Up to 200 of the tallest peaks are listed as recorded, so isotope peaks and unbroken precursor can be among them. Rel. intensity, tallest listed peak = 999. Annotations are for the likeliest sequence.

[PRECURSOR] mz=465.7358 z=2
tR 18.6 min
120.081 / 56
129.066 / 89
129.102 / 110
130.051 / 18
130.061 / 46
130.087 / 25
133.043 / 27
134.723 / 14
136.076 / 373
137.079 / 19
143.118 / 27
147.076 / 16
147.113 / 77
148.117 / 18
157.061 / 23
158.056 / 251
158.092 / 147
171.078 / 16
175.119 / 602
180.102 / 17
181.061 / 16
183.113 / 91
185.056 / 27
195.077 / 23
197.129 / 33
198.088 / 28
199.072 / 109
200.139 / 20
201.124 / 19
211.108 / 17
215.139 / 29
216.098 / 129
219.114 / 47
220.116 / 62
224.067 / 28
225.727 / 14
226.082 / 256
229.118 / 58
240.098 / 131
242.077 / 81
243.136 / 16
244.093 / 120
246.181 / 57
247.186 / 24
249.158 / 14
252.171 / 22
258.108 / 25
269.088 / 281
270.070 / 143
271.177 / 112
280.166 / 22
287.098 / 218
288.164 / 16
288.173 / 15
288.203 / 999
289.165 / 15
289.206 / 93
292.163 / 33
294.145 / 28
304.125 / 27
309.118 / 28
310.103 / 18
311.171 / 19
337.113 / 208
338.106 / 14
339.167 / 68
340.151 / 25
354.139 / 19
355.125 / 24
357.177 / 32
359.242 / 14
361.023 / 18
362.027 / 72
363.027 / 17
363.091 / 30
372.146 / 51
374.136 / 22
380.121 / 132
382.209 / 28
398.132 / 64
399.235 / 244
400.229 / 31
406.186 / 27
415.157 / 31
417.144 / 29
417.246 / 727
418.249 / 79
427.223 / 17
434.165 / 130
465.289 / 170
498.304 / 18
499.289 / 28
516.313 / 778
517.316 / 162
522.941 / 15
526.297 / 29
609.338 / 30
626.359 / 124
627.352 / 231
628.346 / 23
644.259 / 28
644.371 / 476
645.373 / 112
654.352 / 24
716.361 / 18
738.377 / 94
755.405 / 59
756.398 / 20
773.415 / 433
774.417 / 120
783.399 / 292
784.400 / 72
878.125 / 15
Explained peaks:
y1: 175.119
y2: 288.203
y3: 417.246
y4: 516.313
y5: 644.371
y6: 773.415
b1: 158.056
b2: 287.098
b3: 415.157
y1-NH3: 158.092
y2-NH3: 271.177
y3-H2O: 399.235
y4-H2O: 498.304
y4-NH3: 499.289
y5-H2O: 626.359
y5-NH3: 627.352
y6-H2O: 755.405
b2-H2O: 269.088
b2-NH3: 270.070
b3-NH3: 398.132
a1: 130.061
int. VE-CO: 201.124
int. VE-H2O: 211.108
int. VE: 229.118
int. EQ-H2O: 240.098
int. EQ: 258.108
int. EQV-H2O: 339.167
int. EQV: 357.177
y2 isotope: 289.206
y3 isotope: 418.249
y4 isotope: 517.316
y5 isotope: 645.373
y6 isotope: 774.417
Rank 1: (+43.01)-NEQVEIR [probable]
Error: +0.4 ppm | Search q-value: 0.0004 | Precursor neutral mass: 929.457 Da | Order not shown by the fragments: none

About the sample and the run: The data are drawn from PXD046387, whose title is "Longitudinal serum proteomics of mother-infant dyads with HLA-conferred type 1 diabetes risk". The material is from Homo sapiens. Experimental condition: material: serum; clinical group: HLA-conferred type 1 diabetes risk. The digest was prepared with trypsin. Spectra were acquired by HCD fragmentation; the instrument was Q Exactive HF.